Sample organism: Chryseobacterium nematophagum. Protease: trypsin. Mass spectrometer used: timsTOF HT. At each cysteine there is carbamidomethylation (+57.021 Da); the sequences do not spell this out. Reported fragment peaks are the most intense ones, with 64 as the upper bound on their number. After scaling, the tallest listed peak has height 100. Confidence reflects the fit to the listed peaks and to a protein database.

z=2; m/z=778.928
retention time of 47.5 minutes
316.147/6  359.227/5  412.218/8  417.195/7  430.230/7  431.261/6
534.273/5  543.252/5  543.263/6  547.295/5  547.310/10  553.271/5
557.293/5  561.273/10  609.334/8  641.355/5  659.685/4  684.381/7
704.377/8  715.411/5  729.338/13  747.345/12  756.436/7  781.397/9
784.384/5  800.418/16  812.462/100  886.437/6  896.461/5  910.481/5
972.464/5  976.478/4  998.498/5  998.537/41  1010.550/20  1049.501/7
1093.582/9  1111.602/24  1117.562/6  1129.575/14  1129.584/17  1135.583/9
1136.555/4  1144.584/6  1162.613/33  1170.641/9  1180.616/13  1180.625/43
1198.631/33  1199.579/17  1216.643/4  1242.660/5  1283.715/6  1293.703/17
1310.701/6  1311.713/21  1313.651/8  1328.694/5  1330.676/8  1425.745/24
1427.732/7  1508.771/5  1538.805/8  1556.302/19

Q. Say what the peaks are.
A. 359.227 y3, 547.310 y5, 1216.643 y11, 1330.676 y12, 557.293 b5, 800.418 b7, 1010.550 b9, 1111.602 b10, 1198.631 b11, 1311.713 b12, 1425.745 b13, 1313.651 y12-NH3, 1093.582 b10-H2O, 547.295 b10-H2O^2+, 1180.616 b11-H2O, 1293.703 b12-H2O, 704.377 b13-H2O^2+, 1170.641 a11, 1283.715 a12

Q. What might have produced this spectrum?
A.
1. LINDTKDPITSINL	99%

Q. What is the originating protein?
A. T9SS C-terminal target domain-containing protein (D1632_11050, A0A3M7LD22), residues 899 to 912 (not unique: other genes encoding it, 1).

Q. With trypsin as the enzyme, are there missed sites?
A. 1 left uncut: after K6.

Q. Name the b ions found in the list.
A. b5, b7, b9, b10, b11, b12 and b13.

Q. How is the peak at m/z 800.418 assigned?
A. The ion b7 gives the peak at m/z 800.418; it corresponds to the first 7 residues (LINDTKD), charge 1+.